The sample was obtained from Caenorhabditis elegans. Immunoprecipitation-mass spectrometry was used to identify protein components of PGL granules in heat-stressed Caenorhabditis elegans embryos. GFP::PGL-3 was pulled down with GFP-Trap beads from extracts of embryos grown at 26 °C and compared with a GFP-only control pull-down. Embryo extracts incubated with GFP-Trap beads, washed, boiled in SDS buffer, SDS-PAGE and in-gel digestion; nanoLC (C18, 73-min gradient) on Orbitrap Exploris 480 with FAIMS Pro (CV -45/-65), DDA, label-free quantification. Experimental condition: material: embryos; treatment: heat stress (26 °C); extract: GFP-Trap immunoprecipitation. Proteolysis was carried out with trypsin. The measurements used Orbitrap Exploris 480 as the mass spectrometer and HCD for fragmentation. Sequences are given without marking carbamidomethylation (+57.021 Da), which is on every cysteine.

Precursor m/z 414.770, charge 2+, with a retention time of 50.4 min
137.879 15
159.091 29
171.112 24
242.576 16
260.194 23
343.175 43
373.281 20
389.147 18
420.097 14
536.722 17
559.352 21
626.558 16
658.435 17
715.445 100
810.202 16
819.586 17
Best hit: IGVWLLK
ID confidence: very high
Modified residues: none; Chemical formula: C42H69N9O8; Calculated mass: 827.5269 Da; Share of listed intensity explained: 68%; Protein's organism: Caenorhabditis elegans; Observed mass: 827.525 Da; Order not shown by the fragments: L6-K7
Interpreted peaks:
137.879 15 unknown
159.091 29 imm. W
171.112 24 b2
242.576 16 unknown
260.194 23 y2
343.175 43 int GVW
373.281 20 y3
389.147 18 unknown
420.097 14 unknown
536.722 17 unknown
559.352 21 y4
626.558 16 unknown
658.435 17 y5
715.445 100 y6
810.202 16 unknown
819.586 17 unknown